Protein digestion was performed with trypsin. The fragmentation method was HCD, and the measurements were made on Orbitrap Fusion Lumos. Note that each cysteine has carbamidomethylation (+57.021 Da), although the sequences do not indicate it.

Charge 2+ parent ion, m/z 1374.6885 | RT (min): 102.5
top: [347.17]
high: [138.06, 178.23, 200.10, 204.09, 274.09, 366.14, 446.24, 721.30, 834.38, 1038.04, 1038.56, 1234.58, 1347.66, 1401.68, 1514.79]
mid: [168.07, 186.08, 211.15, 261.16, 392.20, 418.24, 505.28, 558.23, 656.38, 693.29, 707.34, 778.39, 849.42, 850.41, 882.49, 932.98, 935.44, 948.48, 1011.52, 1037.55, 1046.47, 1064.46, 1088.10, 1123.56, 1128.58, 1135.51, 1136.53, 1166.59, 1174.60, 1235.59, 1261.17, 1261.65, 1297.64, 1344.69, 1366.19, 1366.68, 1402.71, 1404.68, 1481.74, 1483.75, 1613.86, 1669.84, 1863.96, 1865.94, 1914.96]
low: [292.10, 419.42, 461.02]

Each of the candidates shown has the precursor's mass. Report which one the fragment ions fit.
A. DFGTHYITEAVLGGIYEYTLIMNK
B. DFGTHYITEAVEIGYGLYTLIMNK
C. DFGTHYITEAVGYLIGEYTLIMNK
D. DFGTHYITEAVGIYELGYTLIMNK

The answer is A, DFGTHYITEAVLGGIYEYTLIMNK. Ion matches (b and y): 18 for A, 14 for B, 15 for C and 16 for D.

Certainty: firm, 99%
Fragment ions: 261.16: y2 | 392.20: y3 | 505.28: y4 | 558.23: b5 | 721.30: b6 | 834.38: b7 | 882.49: y7 | 935.44: b8 | 1011.52: y8 | 1046.47: b9-H2O | 1064.46: b9 | 1135.51: b10 | 1174.60: y9 | 1234.58: b11 | 1235.59: b22-H2O 2+ | 1344.69: y11 | 1347.66: b12 | 1404.68: b13 | 1514.79: y13 | 1613.86: y14